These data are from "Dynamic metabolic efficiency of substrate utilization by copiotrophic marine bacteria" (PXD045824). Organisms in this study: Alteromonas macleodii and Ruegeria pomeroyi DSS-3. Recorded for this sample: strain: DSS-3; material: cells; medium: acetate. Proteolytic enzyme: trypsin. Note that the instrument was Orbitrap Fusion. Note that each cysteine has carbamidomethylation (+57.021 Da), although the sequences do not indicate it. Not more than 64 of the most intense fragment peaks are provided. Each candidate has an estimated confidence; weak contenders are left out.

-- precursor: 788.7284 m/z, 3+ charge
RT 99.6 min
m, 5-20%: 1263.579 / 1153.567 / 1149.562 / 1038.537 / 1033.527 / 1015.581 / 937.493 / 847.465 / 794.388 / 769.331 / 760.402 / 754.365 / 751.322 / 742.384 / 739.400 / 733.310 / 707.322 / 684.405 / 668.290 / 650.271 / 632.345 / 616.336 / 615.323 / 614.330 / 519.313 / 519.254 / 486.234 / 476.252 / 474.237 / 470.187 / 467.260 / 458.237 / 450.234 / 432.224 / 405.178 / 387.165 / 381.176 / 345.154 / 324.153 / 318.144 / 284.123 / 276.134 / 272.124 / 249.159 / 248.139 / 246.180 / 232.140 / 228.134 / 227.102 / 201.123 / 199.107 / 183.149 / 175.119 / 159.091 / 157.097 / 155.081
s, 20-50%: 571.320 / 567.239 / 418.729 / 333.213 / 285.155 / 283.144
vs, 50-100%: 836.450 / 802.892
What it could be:
* GVQFSLQPPEGADTTPGYSVSVK, probability 99%
PTMs: none; Chemical formula: C105H162N26O36; Mass error: -0.5 ppm; Explained intensity: 64%; From protein: Uncharacterized protein (SPO3652, Q5LMB1); Position in protein: 128-150
Peaks accounted for: 246.180 [y2 +VK], 333.213 [y3 +S], 519.313 [y5 +SV], 739.400 [y7 +GY], 836.450 [y8 +P], 418.729 [y8^2+], 937.493 [y9 +T], 1038.537 [y10 +T], 1153.567 [y11 +D], 754.365 [y15^2+], 802.892 [y16^2+ +P], 157.097 [b2 +GV], 285.155 [b3 +Q], 432.224 [b4 +F], 519.254 [b5 +S], 632.345 [b6 +L], 760.402 [b7 +Q], 794.388 [y16-17^2+], 614.330 [b6-18], 742.384 [b7-18], 155.081 [PG internal], 199.107 [TP internal], 201.123 [SL internal], 227.102 [PE internal], 228.134 [VQ internal], 248.139 [QF-28 internal], 276.134 [QF internal], 284.123 [PEG internal], 318.144 [PGY internal], 324.153 [PPE internal], 381.176 [PPEG internal], 405.178 [PGYS internal], 470.187 [PEGAD internal], 476.252 [QFSL internal], 567.239 [PPEGAD internal]